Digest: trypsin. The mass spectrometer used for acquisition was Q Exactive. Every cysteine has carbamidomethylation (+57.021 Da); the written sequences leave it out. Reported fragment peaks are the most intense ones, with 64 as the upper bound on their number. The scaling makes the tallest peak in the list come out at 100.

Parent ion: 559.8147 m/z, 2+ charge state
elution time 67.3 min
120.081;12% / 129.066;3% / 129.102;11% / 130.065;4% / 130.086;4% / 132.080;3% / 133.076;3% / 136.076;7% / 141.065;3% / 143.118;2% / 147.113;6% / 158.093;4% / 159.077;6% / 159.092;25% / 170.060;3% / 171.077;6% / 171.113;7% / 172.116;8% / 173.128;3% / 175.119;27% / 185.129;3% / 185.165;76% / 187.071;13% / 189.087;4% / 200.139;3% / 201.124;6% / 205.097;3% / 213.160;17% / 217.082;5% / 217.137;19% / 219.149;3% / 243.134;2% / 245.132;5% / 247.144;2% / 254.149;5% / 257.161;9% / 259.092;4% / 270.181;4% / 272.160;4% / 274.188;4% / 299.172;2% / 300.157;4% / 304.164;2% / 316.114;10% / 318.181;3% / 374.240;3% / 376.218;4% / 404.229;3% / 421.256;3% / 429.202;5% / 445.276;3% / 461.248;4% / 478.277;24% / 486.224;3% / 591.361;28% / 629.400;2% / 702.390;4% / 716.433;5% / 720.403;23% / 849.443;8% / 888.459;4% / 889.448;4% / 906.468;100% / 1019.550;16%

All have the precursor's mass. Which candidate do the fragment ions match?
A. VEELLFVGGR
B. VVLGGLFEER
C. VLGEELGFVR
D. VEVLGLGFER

C fits best.

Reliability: 99%
Annotation: 120.081 (Imm-F), 143.118 (internal LG-28), 158.093 (y1-17), 159.077 (internal GE-28), 171.113 (internal LG), 175.119 (y1), 185.165 (a2), 187.071 (internal GE), 205.097 (internal GF), 213.160 (b2), 219.149 (internal FV-28), 243.134 (internal EL), 247.144 (internal FV), 257.161 (y2-17), 259.092 (internal EE), 270.181 (b3), 274.188 (y2), 300.157 (internal LGE), 304.164 (internal GFV), 316.114 (internal GEE), 318.181 (internal LGF), 404.229 (y3-17), 421.256 (y3), 461.248 (y4-17), 478.277 (y4), 591.361 (y5), 702.390 (y6-18), 720.403 (y6), 849.443 (y7), 888.459 (y8-18), 889.448 (y8-17), 906.468 (y8), 1019.550 (y9)